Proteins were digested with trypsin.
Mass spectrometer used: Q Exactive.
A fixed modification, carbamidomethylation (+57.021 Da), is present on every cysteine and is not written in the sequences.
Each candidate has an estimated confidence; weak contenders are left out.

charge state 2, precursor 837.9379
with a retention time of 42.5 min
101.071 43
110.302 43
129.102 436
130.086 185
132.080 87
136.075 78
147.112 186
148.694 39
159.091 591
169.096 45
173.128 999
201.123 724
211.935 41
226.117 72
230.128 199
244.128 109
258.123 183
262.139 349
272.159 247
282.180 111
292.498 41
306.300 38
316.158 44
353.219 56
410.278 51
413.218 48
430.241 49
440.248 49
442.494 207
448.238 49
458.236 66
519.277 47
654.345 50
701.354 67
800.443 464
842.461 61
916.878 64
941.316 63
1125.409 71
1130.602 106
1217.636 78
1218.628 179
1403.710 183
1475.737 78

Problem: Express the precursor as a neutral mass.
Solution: Neutral mass: 1673.861 Da; formula: (m/z − 1.00728) × 2.

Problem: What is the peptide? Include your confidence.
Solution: TVAWSSDKPAIASVDK
Match confidence: secure, 99%
Other contenders: none found

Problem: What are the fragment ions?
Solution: 173.13 [a2]; 201.12 [b2]; 159.09 [immonium W]; 800.44 [y8]; 129.10 [y1-H2O]; 262.14 [y2]; 272.16 [b3]; 230.13 [internal AW-CO]; 147.11 [y1]; 130.09 [y1-NH3]; 258.12 [internal AW]; 1403.71 [y13]; 282.18 [internal PAI]; 244.13 [y2-H2O]; 1130.60 [y11]; 1217.64 [y12]; 458.24 [b4]; 353.22 [internal PAIA]; 410.28 [internal KPAI]; 448.24 [y4]; 430.24 [a4]; 440.25 [internal PAIAS]; 519.28 [y5]; 169.10 [internal PA]

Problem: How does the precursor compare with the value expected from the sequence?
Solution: Calculation gives m/z 837.9385, hence an error of -0.7 ppm.

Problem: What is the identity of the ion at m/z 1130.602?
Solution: m/z 1130.602 is y11: the last 11 residues (SDKPAIASVDK), charge 1+.

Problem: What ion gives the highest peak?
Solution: Assignment for m/z 173.128: a2, i.e. the first 2 residues (TV), charge 1+, minus CO.

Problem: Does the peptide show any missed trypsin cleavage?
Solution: No.